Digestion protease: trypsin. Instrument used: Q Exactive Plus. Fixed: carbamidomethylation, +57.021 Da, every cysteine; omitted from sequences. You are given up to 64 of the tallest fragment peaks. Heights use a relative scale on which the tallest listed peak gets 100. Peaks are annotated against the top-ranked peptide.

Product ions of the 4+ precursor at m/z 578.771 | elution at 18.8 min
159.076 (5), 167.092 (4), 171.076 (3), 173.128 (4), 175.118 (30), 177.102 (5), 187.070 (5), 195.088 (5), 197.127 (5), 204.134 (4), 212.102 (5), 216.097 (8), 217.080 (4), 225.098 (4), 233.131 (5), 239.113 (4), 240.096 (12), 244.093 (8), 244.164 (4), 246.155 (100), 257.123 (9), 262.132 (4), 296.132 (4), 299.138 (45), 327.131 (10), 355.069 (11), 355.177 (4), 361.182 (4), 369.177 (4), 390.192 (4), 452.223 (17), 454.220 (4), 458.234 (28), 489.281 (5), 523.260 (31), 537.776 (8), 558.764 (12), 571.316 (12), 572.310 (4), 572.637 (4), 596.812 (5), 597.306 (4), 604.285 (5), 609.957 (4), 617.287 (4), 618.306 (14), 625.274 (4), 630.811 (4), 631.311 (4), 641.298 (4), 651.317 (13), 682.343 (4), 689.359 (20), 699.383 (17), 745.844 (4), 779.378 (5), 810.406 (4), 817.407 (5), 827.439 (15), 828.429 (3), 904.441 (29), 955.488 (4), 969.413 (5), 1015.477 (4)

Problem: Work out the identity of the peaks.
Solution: 246.16 y2, 299.14 a2, 175.12 y1, 904.44 y8, 689.36 y6, 327.13 b2, 244.09 int(GEG), 216.10 int(QS), 537.78 y10^2+, 195.09 int(GH), 159.08 int(TG), 489.28 y4, 817.41 y7, 187.07 int(GE), 361.18 y3, 296.13 int(TGH), 631.31 y12^2+ isotope, 167.09 int(GH-28), 630.81 y12^2+, 609.96 y17^3+

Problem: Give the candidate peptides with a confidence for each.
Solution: {"YYTGHQSNTGEGLSQAEKDAR": 0.99}

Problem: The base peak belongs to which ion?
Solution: The ion observed at m/z 246.155 is y2. It represents the last 2 residues (AR), charge 1+.

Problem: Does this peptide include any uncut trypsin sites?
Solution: Missed cleavage count: 1; located after K18.

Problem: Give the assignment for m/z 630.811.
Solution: The ion at m/z 630.811 is y12^2+, corresponding to the last 12 residues (GEGLSQAEKDAR), charge 2+.